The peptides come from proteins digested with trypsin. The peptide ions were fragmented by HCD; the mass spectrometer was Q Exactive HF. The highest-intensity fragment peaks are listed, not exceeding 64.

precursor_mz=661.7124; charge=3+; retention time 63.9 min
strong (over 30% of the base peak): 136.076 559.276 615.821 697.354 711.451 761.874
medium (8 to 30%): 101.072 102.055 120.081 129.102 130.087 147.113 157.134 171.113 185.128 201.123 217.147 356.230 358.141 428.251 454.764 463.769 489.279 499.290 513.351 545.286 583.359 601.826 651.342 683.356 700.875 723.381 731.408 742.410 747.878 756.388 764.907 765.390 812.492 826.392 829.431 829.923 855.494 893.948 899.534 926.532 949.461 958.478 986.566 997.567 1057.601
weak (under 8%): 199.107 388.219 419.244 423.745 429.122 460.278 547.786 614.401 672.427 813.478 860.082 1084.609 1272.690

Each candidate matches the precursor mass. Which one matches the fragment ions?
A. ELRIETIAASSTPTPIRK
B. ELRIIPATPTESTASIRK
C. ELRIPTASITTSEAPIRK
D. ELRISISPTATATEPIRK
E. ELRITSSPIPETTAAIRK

Choice A, ELRIETIAASSTPTPIRK. Ion types: b and y; matched: 18 for A, 1 for B, 2 for C, 5 for D and 4 for E.

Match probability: 99%
Peak labels:
147.113: y1
513.351: y4
614.401: y5
711.451: y6
356.230: y6²⁺
812.492: y7
899.534: y8
986.566: y9
1057.601: y10
742.410: b6
855.494: b7
428.251: b7²⁺
926.532: b8
463.769: b8²⁺
997.567: b9
499.290: b9²⁺
1084.609: b10
1272.690: b12
129.102: y1-H2O
130.087: y1-NH3
419.244: b7-H2O²⁺
454.764: b8-H2O²⁺
102.055: a1